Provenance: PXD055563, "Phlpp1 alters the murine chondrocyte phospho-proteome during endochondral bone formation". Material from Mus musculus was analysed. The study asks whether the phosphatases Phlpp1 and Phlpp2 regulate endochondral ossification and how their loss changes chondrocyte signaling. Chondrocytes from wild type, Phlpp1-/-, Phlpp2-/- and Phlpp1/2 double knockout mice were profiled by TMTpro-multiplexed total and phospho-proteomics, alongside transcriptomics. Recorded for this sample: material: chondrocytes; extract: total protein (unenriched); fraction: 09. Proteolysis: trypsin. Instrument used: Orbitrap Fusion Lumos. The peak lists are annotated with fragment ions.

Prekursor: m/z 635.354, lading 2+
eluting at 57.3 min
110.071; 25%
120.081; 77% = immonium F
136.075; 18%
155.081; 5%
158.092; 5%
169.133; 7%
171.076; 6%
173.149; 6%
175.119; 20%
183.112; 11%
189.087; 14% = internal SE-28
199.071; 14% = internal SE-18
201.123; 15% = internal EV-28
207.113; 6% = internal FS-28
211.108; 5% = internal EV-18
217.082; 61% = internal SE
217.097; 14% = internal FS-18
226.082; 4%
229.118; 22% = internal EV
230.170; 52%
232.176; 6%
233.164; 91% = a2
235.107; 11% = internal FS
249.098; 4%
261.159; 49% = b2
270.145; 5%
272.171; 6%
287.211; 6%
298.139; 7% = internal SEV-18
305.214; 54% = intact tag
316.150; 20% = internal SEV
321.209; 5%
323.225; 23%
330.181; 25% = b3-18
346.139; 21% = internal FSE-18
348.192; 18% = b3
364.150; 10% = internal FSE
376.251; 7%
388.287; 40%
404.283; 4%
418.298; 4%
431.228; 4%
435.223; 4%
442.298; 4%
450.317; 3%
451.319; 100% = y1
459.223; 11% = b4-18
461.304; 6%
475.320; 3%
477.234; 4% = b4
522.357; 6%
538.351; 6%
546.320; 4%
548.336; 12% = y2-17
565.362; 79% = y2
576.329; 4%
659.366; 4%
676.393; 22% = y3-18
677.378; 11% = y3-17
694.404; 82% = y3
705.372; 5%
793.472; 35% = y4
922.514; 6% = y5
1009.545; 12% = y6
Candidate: LFSEVENK(tmtpro)
Certainty: 99%
Molecular formula: C51[13C]7H93N11[15N]2O18
Share of listed intensity explained: 74%
Bond coverage: 6 of 7
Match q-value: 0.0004
Protein match: Insulin-degrading enzyme (Ide, Q9JHR7)
Location: 274-281
Protein's organism: Mus musculus
Observed mass: 1268.693 Da
Residues whose order the peaks leave open: L1-F2